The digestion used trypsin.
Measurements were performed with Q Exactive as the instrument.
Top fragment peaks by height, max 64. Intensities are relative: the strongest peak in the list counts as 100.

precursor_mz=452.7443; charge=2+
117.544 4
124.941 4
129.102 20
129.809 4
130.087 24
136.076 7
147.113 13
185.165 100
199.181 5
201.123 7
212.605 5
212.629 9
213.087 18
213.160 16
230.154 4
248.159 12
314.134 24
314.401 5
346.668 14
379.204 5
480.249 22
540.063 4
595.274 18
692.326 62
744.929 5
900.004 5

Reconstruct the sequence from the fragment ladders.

The precursor's neutral mass is 903.474 Da, given m/z 452.7443 and charge 2+.

From a start of water plus a proton (19.018), the y ions read from the C-terminal end:
y1 147.113: +128.095 = K
y2 248.159: +101.046 = T
y3 379.204: +131.045 = M
y4 480.249: +101.045 = T
y5 595.274: +115.025 = D
y6 692.326: +97.052 = P
How far from the last y ion to MH+? 212.16 = possibly L/I + V

These singly charged ions give only part of the sequence: {212.16}PDTMTK.

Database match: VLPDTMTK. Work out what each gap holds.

VL accounts for the 212.16 gap (calc. 212.152).
Its calculated mass is 903.474 Da, and the precursor gives 903.474.

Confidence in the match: 0.99
Labelled peaks:
* 147.113 = y1
* 248.159 = y2
* 379.204 = y3
* 480.249 = y4
* 595.274 = y5
* 692.326 = y6
* 346.668 = y6^2
* 213.160 = b2
* 129.102 = y1-18
* 130.087 = y1-17
* 185.165 = a2
* 213.087 = int(PD)
* 314.134 = int(PDT)